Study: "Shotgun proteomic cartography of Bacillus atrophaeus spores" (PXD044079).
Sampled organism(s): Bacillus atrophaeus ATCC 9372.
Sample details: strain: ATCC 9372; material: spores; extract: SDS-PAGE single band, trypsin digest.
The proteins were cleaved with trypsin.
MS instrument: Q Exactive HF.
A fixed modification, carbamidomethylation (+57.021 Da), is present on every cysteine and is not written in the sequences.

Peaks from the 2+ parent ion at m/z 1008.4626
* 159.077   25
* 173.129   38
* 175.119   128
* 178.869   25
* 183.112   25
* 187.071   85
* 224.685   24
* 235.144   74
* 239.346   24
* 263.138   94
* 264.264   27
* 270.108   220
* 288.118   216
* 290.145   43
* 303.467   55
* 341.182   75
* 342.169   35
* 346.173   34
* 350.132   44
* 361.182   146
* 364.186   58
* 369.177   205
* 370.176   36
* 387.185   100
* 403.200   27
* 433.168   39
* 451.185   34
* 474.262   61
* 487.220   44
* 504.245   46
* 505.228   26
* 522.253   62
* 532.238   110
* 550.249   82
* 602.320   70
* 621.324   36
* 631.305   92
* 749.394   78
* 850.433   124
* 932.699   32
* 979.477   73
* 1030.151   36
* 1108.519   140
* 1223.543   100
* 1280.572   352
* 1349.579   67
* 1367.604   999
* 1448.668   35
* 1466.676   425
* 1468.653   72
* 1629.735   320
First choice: GETVYVSGDEETFQIADR, very high
Modified residues: none
Chemical formula: C86H130N22O34
Calculated mass: 2014.9120 Da
Precursor mass error: -0.7 ppm
Intensity explained: 85%
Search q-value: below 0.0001
Neutral mass: 2014.911 Da
Residues the ladder does not order: G1-E2
Peak labels:
a2: 159.077
y1: 175.119
b2: 187.071
internal VY-CO: 235.144
internal VY: 263.138
b3-H2O: 270.108
b3: 288.118
y2: 290.145
internal TVY-H2O: 346.173
y3: 361.182
internal TVY: 364.186
b4-H2O: 369.177
b4: 387.185
y4: 474.262
a5: 522.253
b5-H2O: 532.238
b5: 550.249
y5: 602.320
b6-H2O: 631.305
y6: 749.394
y7: 850.433
y8: 979.477
y9: 1108.519
y10: 1223.543
y11: 1280.572
y12-H2O: 1349.579
y12: 1367.604
y13-H2O: 1448.668
y13: 1466.676
y14: 1629.735